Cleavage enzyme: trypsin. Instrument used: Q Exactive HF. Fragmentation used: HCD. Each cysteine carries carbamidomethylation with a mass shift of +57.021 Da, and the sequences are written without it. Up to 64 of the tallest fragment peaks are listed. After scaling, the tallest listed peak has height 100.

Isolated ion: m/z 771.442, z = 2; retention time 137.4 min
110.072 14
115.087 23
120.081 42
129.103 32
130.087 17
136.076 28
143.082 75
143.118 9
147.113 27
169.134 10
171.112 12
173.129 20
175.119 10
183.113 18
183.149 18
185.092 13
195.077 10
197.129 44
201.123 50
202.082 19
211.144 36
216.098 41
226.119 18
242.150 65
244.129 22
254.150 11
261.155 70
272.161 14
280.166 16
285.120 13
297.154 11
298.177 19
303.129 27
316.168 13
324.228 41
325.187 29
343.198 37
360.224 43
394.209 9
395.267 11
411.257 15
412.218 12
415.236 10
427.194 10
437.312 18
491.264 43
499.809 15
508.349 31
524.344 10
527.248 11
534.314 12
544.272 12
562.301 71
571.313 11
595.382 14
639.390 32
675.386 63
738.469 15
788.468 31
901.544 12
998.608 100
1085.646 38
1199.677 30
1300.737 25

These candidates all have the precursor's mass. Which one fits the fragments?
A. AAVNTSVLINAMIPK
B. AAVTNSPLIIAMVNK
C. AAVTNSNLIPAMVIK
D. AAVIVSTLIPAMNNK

Candidate B. Matched b and y fragment ions: 8 for A, 17 for B, 10 for C and 6 for D.

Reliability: almost certain, 99%
Fragment annotation: y1 = 147.11; y2 = 261.16; y3 = 360.22; y4 = 491.26; y5 = 562.30; y6 = 675.39; y7 = 788.47; y8 = 901.54; y9 = 998.61; y9^2+ = 499.81; y10 = 1085.65; y11 = 1199.68; y12 = 1300.74; b2 = 143.08; b3 = 242.15; b4 = 343.20; b6 = 544.27; y1-18 = 129.10; y1-17 = 130.09; y2-17 = 244.13; y10-18^2+ = 534.31; b4-18 = 325.19; b6-17 = 527.25; a2 = 115.09; int. AV-28 = 143.12; int. AV = 171.11; int. VT-28 = 173.13; int. VT-18 = 183.11; int. PL-28 = 183.15; int. SP = 185.09; int. VT = 201.12; int. NS = 202.08; int. PL = 211.14; int. TN = 216.10; int. AVT-18 = 254.15; int. AVT = 272.16; int. SPL-18 = 280.17; int. TNS-18 = 285.12; int. SPL = 298.18; int. TNS = 303.13; int. IAM = 316.17; int. PLI = 324.23; int. SPLI = 411.26; int. NSPL = 412.22; int. IAMV = 415.24; int. PLII = 437.31; int. PLIIA = 508.35; int. PLIIAM = 639.39